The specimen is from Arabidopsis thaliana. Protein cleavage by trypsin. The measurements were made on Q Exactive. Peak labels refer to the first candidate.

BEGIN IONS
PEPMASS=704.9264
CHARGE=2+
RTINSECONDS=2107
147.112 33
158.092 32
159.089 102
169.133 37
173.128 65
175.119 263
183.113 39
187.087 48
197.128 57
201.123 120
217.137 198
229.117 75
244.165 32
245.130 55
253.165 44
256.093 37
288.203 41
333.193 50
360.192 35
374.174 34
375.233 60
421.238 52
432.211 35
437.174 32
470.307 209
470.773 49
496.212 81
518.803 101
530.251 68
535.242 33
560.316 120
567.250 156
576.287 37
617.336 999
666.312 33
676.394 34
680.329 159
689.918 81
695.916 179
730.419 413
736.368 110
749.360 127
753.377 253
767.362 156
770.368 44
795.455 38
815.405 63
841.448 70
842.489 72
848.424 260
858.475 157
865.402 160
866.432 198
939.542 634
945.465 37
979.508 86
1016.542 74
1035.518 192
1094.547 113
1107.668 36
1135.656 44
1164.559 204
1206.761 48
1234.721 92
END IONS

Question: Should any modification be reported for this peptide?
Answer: Negative.

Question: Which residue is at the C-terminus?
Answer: R, arginine.

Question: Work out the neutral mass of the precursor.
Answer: Mass (neutral) 1407.838 Da, computed as (m/z − 1.00728) × 2.

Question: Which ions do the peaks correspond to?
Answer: 175.119 [y1+], 842.489 [y7+], 939.542 [y8+], 201.123 [b2+], 470.307 [b4+], 795.455 [b7+], 518.803 [b9++], 1135.656 [b10+], 1234.721 [b11+], 158.092 [y1-NH3+], 183.113 [b2-H2O+], 173.128 [a2+], 1107.668 [a10+], 695.916 [prec-H2O++]

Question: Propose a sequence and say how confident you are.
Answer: ISLRPPMLQVVR
Confidence in the match: 99%

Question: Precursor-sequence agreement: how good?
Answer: From the calculated m/z, 704.9265, an error of -0.1 ppm follows.

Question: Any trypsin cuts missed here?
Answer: None were missed.